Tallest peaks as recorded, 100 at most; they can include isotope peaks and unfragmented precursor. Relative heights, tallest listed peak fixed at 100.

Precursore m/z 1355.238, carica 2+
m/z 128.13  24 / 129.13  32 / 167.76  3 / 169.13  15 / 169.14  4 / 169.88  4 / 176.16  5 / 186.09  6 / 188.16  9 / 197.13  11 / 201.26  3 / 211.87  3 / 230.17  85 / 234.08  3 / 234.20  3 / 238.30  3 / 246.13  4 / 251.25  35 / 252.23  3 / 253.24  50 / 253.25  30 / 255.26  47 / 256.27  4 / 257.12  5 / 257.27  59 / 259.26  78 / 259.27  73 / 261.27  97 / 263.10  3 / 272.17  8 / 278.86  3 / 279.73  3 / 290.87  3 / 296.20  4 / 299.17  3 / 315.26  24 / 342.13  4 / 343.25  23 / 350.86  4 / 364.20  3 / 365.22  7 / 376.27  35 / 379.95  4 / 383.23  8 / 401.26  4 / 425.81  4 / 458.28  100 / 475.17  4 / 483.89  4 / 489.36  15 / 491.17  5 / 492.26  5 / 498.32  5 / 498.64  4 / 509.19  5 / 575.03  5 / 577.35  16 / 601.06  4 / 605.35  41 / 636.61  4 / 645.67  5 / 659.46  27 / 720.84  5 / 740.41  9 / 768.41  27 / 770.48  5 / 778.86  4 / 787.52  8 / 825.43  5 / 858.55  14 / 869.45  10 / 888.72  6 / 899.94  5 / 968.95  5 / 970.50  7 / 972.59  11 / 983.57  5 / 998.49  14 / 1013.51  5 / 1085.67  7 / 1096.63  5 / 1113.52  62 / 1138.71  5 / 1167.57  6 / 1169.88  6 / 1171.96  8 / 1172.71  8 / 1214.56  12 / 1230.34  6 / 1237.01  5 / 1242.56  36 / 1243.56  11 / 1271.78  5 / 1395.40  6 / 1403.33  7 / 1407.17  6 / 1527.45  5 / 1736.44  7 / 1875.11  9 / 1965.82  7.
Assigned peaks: 376.27 y1 +K(+229.16) | 489.36 y2 +L | 659.46 y4 +GL | 787.52 y5 +Q | 858.55 y6 +A | 972.59 y7 +N | 1085.67 y8 +I | 1172.71 y9 +S | 1271.78 y10 +V | 343.25 b1 +(+229.16)-I | 458.28 b2 +D | 605.35 b3 +F | 768.41 b4 +Y | 869.45 b5 +T | 998.49 b6 +E | 1113.52 b7 +D | 1242.56 b8 +E | 770.48 y5-17 | 315.26 a1 | 577.35 a3 | 740.41 a4 | 970.50 a6 | 1214.56 a8 | 257.12 internal-AQG | 296.20 internal-PVV | 299.17 internal-INA | 342.13 internal-DEP | 383.23 internal-PVVS | 475.17 internal-TEDE | 230.17 whole tag | 128.13 reporter | 129.13 reporter
Hits:
1. (+229.16)-IDFYTEDEPVVSINAQGLLK(+229.16) | 99%
PTMs: a TMT 6/10/11-plex tag on the N-terminus and a TMT 6/10/11-plex tag on K20; Matched intensity: 47%; Bond coverage: 17 of 19; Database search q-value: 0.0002; Source protein: Neutral alpha-glucosidase AB (MGAL_10B088361, A0A8B6E2Z9); Neutral mass: 2708.461 Da

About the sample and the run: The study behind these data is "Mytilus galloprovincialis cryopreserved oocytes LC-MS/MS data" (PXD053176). The sample was prepared from Mytilus galloprovincialis. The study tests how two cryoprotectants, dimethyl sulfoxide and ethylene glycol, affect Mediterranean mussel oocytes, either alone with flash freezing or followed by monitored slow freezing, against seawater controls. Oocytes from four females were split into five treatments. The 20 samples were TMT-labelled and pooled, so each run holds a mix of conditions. Experimental condition: material: oocytes; multiplexed conditions: seawater control, DMSO 1.5 M, ethylene glycol 1.5 M, each cryoprotectant with flash freezing or monitored slow freezing; fraction: 5. For digestion, trypsin was used. Instrument | LTQ Orbitrap Elite.